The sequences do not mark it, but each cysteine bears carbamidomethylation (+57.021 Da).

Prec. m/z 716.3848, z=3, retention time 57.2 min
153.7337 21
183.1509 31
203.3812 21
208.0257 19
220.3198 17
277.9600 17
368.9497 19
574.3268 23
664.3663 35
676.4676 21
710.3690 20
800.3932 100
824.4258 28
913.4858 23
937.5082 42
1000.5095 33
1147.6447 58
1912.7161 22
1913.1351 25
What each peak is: [(574.3268, "y10^2"), (710.3690, "y6"), (800.3932, "b7"), (824.4258, "y7"), (913.4858, "b8"), (937.5082, "y8"), (1000.5095, "b9"), (1147.6447, "y10")]
Plausible peptides:
1) AREDTLNISPILNDTSIFK (prob. 90%)
Elemental formula: C94H155N25O32 | Calculated mass: 2146.1270 Da | Explained intensity: 57% | Bond coverage: 6 of 18 | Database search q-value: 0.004 | Species: Trichoplusia ni | Cleavage: one end was not made by the enzyme | Order not shown by the fragments: A1-N7, P10-I11, D14-K19

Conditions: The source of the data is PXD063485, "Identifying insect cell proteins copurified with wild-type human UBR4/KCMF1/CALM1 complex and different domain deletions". Organism of origin: Trichoplusia ni. Conditions of this sample: strain: High Five cells; material: purified recombinant human UBR4/KCMF1/CALM1 complex with copurified insect proteins; extract: HisTrap affinity and size-exclusion purification. The proteins underwent trypsin digestion. Instrument and fragmentation method: Orbitrap Exploris 480, HCD.